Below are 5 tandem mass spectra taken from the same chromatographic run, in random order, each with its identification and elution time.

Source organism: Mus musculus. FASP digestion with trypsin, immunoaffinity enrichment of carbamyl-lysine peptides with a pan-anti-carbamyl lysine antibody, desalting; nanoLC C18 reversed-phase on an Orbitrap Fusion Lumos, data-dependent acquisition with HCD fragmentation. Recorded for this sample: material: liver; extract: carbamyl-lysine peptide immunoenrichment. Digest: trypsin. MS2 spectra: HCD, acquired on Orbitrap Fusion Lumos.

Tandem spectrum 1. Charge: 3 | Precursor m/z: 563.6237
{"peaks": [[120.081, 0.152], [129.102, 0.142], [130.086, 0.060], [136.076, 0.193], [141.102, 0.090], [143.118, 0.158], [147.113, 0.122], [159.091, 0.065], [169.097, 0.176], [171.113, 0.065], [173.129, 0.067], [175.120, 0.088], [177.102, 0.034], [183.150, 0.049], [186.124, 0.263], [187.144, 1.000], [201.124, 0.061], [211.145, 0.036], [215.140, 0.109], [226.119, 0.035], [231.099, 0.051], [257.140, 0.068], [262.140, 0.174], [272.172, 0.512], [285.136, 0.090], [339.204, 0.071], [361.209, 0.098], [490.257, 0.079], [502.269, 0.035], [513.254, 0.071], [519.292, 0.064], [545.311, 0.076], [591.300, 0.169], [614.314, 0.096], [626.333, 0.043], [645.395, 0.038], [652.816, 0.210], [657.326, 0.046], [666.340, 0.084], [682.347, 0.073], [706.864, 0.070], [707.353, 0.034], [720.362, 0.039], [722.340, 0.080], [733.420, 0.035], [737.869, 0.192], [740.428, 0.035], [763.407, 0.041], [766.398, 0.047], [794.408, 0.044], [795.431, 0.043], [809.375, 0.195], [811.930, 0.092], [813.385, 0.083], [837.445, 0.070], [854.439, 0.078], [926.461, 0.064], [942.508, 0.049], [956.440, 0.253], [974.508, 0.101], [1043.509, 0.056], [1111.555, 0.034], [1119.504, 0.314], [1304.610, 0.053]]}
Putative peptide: TLGIK[Carbamidomethyl]YFSMTEVDK - 90%
Marked peaks: 147.113 = y1 | 262.140 = y2 | 361.209 = y3 | 490.257 = y4 | 591.300 = y5 | 722.340 = y6 | 809.375 = y7 | 956.440 = y8 | 1119.504 = y9 | 1304.610 = y10 | 652.816 = y10^2+ | 737.869 = y12^2+ | 794.408 = y13^2+ | 215.140 = b2 | 733.420 = b6 | 129.102 = y1-H2O | 130.086 = y1-NH3 | 187.144 = a2 | 143.118 = LG-CO internal | 171.113 = LG internal | 231.099 = TE internal | 519.292 = GIK[Carbamidomethyl]Y internal | 120.081 = imm F | 136.076 = imm Y
Eluted at 40.6 min

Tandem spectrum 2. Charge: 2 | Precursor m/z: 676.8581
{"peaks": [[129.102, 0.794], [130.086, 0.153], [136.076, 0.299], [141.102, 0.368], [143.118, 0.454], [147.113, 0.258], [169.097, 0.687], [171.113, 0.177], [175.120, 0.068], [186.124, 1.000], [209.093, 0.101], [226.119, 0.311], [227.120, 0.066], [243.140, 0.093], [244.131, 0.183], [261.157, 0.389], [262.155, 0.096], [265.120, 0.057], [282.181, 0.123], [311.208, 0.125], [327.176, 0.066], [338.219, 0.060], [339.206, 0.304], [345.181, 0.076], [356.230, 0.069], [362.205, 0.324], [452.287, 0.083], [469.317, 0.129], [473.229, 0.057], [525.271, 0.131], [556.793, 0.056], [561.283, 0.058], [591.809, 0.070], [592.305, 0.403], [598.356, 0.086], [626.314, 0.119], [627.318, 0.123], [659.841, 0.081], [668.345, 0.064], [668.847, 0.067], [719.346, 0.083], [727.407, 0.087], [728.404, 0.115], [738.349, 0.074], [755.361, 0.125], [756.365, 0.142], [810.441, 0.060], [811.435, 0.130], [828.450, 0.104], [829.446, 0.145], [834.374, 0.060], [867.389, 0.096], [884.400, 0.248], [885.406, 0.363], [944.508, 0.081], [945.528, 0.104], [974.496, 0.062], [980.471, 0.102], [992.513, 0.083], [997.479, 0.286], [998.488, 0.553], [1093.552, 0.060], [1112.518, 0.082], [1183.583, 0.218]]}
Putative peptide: GLK[Carbamidomethyl]LEETYTNK - 90%
Marked peaks: 147.113 = y1 | 261.157 = y2 | 362.205 = y3 | 525.271 = y4 | 626.314 = y5 | 755.361 = y6 | 884.400 = y7 | 997.479 = y8 | 591.809 = y9^2+ | 171.113 = b2 | 356.230 = b3 | 469.317 = b4 | 598.356 = b5 | 727.407 = b6 | 828.450 = b7 | 129.102 = y1-H2O | 130.086 = y1-NH3 | 244.131 = y2-NH3 | 345.181 = y3-NH3 | 867.389 = y7-NH3 | 980.471 = y8-NH3 | 338.219 = b3-H2O | 339.206 = b3-NH3 | 452.287 = b4-NH3 | 810.441 = b7-H2O | 811.435 = b7-NH3 | 974.496 = b8-NH3 | 143.118 = a2 | 668.345 = p-NH3^2+ | 265.120 = TY internal | 473.229 = LEET internal | 136.076 = imm Y | 668.847 = p-NH3^2+ isotope
Eluted at 26.0 min

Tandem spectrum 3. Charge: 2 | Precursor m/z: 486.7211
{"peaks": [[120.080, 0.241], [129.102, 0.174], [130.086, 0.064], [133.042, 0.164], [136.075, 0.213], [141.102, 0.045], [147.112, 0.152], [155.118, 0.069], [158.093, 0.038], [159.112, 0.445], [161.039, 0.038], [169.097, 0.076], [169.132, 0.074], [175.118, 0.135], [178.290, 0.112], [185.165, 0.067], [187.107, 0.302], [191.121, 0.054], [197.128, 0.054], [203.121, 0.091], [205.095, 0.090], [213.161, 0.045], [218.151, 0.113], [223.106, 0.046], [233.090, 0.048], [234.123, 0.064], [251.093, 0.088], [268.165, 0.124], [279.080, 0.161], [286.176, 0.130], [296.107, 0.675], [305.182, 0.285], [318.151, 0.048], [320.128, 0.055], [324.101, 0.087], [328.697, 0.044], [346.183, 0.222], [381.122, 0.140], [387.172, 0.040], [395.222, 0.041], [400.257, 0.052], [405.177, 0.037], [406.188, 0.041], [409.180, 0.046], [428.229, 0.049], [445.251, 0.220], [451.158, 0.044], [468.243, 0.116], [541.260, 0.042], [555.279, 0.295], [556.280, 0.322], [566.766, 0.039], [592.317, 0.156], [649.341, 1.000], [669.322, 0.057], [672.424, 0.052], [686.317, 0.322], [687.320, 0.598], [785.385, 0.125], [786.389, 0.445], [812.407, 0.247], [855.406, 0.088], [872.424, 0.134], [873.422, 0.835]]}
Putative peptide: C[Carbamidomethyl]YGFVGNR - 99%
Marked peaks: 175.118 = y1 | 346.183 = y3 | 445.251 = y4 | 592.317 = y5 | 649.341 = y6 | 812.407 = y7 | 324.101 = b2 | 381.122 = b3 | 158.093 = y1-NH3 | 428.229 = y4-NH3 | 133.042 = a1 | 296.107 = a2 | 120.080 = imm F | 136.075 = imm Y
Eluted at 26.6 min

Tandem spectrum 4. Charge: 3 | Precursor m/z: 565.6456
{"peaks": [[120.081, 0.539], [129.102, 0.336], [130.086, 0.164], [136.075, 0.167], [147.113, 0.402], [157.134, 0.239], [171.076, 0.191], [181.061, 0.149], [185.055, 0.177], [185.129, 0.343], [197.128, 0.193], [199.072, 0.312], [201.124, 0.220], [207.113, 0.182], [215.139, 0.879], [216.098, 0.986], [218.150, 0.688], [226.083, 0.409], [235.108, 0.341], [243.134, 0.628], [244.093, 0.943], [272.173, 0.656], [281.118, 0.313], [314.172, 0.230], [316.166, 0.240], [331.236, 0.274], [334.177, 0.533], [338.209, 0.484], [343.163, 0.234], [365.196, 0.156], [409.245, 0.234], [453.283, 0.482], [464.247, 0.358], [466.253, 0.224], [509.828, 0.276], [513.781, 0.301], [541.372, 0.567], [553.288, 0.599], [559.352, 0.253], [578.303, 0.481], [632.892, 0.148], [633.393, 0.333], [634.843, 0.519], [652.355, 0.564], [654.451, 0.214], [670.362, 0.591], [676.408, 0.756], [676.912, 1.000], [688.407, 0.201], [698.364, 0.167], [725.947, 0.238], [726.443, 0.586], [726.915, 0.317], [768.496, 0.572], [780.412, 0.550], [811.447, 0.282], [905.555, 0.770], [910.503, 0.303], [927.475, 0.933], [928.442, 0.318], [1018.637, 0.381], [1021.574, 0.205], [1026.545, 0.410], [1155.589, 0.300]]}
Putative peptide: ELLALEVFQVSH[Carbamidomethyl]PR - 90%
Marked peaks: 272.173 = y2 | 466.253 = y3 | 553.288 = y4 | 652.355 = y5 | 780.412 = y6 | 927.475 = y7 | 464.247 = y7^2+ | 1026.545 = y8 | 513.781 = y8^2+ | 1155.589 = y9 | 578.303 = y9^2+ | 634.843 = y10^2+ | 670.362 = y11^2+ | 726.915 = y12^2+ | 243.134 = b2 | 338.209 = b3-H2O | 409.245 = b4-H2O | 215.139 = a2 | 314.172 = ALE internal | 120.081 = imm F
Eluted at 49.8 min

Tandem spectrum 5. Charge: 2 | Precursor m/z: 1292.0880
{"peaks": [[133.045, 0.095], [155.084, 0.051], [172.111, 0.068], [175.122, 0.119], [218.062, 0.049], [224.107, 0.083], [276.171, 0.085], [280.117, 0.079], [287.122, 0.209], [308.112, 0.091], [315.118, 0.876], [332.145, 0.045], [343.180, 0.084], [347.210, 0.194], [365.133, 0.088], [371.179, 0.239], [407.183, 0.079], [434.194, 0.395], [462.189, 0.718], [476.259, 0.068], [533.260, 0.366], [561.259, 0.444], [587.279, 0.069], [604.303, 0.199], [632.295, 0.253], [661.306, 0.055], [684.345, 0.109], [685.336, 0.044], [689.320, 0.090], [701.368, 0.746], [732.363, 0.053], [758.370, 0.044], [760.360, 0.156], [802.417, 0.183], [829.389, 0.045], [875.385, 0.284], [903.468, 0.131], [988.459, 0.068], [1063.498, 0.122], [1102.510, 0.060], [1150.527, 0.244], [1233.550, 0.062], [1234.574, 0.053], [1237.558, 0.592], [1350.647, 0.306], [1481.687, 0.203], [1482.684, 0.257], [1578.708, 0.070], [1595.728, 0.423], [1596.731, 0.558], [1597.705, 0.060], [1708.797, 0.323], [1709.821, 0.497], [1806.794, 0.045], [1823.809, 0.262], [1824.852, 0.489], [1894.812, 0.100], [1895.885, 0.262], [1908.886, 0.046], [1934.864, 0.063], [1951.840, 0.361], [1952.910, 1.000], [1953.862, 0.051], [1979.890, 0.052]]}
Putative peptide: PGC[Carbamidomethyl]FVAGADINMLSSC[Carbamidomethyl]TTPQEATR - 99%
Marked peaks: 175.122 = y1 | 276.171 = y2 | 347.210 = y3 | 476.259 = y4 | 604.303 = y5 | 701.368 = y6 | 802.417 = y7 | 903.468 = y8 | 1063.498 = y9 | 1150.527 = y10 | 1237.558 = y11 | 1350.647 = y12 | 1481.687 = y13 | 1595.728 = y14 | 1708.797 = y15 | 1823.809 = y16 | 155.084 = b2 | 315.118 = b3 | 462.189 = b4 | 561.259 = b5 | 632.295 = b6 | 689.320 = b7 | 760.360 = b8 | 875.385 = b9 | 988.459 = b10 | 1102.510 = b11 | 1233.550 = b12 | 1979.890 = b19 | 587.279 = y5-NH3 | 684.345 = y6-NH3 | 1578.708 = y14-NH3 | 1806.794 = y16-NH3 | 1934.864 = y18-NH3 | 1234.574 = y23-H2O^2+ | 287.122 = a3 | 434.194 = a4 | 533.260 = a5 | 732.363 = a8 | 218.062 = GC[Carbamidomethyl] internal | 280.117 = C[Carbamidomethyl]F-CO internal | 308.112 = C[Carbamidomethyl]F internal | 365.133 = GC[Carbamidomethyl]F internal | 407.183 = C[Carbamidomethyl]FV internal | 133.045 = imm C(cam) | 1482.684 = y13 isotope | 1596.731 = y14 isotope
Eluted at 44.7 min